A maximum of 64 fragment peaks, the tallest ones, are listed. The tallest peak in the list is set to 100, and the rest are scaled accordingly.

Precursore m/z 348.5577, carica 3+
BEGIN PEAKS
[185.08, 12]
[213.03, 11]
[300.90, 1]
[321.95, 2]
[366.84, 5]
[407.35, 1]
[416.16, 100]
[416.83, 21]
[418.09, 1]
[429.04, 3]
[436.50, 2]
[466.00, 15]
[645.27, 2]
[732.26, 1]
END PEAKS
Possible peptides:
  LVVSLC(cam)KPK | 0.98
Monoisotopic mass: 1042.6209 Da; Precursor mass error: +29.1 ppm; Backbone bonds with an ion: 4 of 8; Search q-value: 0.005; Precursor neutral mass: 1042.651 Da; Order not shown by the fragments: L5-K9
Peak annotations:
BEGIN PEAKS
[185.08, 12] <a2+>
[213.03, 11] <b2+>
[300.90, 1] <n/a>
[321.95, 2] <n/a>
[366.84, 5] <y6++>
[407.35, 1] <n/a>
[416.16, 100] <y7++>
[416.83, 21] <n/a>
[418.09, 1] <n/a>
[429.04, 3] <n/a>
[436.50, 2] <n/a>
[466.00, 15] <y8++>
[645.27, 2] <y5+>
[732.26, 1] <y6+>
END PEAKS

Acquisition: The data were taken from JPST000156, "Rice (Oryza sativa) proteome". This sample is of Oryza sativa origin. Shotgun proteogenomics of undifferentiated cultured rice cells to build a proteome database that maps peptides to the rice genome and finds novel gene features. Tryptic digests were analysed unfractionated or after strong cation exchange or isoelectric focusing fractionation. The sample: material: undifferentiated cultured cells; extract: tryptic digest; fraction: SCX fraction 5. Protease: trypsin. Run on LTQ Orbitrap. Expect fragment mass errors of up to 0.5 m/z.